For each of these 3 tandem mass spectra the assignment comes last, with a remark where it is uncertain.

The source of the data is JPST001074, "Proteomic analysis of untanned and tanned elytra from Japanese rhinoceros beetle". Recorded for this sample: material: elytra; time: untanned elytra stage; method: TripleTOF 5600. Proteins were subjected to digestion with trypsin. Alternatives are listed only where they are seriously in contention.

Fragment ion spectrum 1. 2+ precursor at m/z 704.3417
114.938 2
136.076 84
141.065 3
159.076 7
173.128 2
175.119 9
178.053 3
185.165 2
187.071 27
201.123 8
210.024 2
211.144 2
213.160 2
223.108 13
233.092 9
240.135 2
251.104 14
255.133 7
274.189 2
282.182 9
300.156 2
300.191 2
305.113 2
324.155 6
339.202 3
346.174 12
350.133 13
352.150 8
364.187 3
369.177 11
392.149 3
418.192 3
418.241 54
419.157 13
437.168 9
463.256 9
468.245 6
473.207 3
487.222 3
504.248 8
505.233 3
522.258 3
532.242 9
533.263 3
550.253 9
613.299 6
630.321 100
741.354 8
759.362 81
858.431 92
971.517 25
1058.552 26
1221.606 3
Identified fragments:
y1: 175.119
y2: 274.189
y4: 418.241
y5: 533.263
y6: 630.321
y7: 759.362
y8: 858.431
y9: 971.517
y10: 1058.552
y11: 1221.606
b2: 187.071
b3: 350.133
b4: 437.168
b5: 550.253
y6-NH3: 613.299
y7-H2O: 741.354
b4-H2O: 419.157
b5-H2O: 532.242
a2: 159.076
a5: 522.258
int. SL-CO: 173.128
int. LV-CO: 185.165
int. SL: 201.123
int. LV: 213.160
int. YS-CO: 223.108
int. YS-H2O: 233.092
int. YS: 251.104
int. SLV-H2O: 282.182
int. SLV: 300.191
int. YSL-H2O: 346.174
int. YSL: 364.187
int. YSLV: 463.256
immonium Y: 136.076
Rank 1: GQ[Deamidated]YSLVEPDGSVR
Chance of being right: 99%
Alternative assignments: n/a
Monoisotopic mass: 1406.6678 Da
Cleavages seen: 10 of 12
Neutral mass: 1406.669 Da

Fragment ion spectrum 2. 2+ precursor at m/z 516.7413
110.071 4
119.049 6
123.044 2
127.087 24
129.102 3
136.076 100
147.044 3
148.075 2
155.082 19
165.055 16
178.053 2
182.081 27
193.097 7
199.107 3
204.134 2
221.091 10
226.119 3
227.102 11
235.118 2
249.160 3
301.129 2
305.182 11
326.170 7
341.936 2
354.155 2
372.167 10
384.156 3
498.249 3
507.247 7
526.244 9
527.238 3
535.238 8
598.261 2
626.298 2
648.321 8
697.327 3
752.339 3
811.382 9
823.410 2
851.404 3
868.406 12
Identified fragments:
y2: 204.134
y3: 305.182
y6: 648.321
y7: 811.382
y8: 868.406
b2: 221.091
b3: 384.156
y1-H2O: 129.102
a2: 193.097
immonium Y: 136.076
Rank 1: YGYVDETGK via the M+1 peak
Chance of being right: 99%
Alternative assignments: n/a
Monoisotopic mass: 1030.4607 Da
Cleavages seen: 5 of 8
Neutral mass: 1031.468 Da (M+1 peak)

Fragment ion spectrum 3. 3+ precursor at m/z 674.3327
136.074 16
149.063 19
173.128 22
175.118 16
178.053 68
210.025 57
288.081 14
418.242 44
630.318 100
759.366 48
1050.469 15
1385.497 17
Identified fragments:
y1: 175.118
y4: 418.242
y6: 630.318
y7: 759.366
b3: 288.081
b10: 1050.469
immonium Y: 136.074
Rank 1: DGDVVKGQ[Deamidated]YSLVEPDGSVR
Chance of being right: 75%
Alternative assignments: DGDVVKGQYSLVEPDGSVR via the M+1 peak (confidence 15%)
Either deamidation, or the instrument picked a heavier isotope.
Neutral mass: 2019.976 Da